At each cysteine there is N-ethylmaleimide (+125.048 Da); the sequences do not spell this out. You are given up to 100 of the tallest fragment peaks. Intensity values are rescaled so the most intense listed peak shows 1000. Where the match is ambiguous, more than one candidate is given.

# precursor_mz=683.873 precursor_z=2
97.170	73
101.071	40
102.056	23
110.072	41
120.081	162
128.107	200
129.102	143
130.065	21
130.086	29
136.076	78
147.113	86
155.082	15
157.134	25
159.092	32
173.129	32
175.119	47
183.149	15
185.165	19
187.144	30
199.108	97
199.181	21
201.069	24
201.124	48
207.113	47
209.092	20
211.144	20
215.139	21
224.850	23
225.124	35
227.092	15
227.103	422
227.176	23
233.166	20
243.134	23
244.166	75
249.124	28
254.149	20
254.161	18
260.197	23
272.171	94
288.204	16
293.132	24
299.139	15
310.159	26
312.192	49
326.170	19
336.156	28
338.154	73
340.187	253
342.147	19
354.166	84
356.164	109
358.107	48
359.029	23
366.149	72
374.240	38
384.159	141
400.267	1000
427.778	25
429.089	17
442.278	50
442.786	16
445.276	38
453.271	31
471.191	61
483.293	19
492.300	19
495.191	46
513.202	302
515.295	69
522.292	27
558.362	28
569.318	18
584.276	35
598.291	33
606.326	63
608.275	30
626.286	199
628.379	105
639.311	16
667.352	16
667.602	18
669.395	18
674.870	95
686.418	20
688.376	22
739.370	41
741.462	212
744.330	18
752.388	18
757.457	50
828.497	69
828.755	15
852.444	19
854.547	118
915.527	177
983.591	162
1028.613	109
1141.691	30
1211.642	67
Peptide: [+42.0106]-LCELLIDPRK, 0.85
Molecular formula: C61H103N15O18S
Measured neutral mass: 1365.731 Da
Order not shown by the fragments: P8-R9
Ions assigned: y1 147.113, y3 400.267, y4 515.295, y5 628.379, y6 741.462, y7 854.547, y7 2+ 427.778, y8 983.591, y8 2+ 492.300, y9 1211.642, y9 2+ 606.326, b2 384.159, b3 513.202, b4 626.286, b5 739.370, y1-H2O 129.102, y1-NH3 130.086, y8-H2O 2+ 483.293, b2-H2O 366.149, b3-H2O 495.191, b4-H2O 608.275, a1 128.107, a2 356.164, a4 598.291, parent-H2O 2+ 674.870, internal LL-CO 199.181, internal EL-CO 215.139, internal EL-H2O 225.124, internal LL 227.176, internal EL 243.134, internal PR 254.161, internal IDP 326.170, internal CE 358.107, internal CEL 471.191, internal CELL 584.276, immonium E 102.056

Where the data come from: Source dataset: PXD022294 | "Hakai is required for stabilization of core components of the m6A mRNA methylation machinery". The material is from Drosophila melanogaster. Sample conditions: strain: S2R+; material: cells; genotype: control knockdown (lacZ dsRNA). The protein sample was treated with trypsin for digestion. Fragmentation: HCD; instrument: Q Exactive Plus.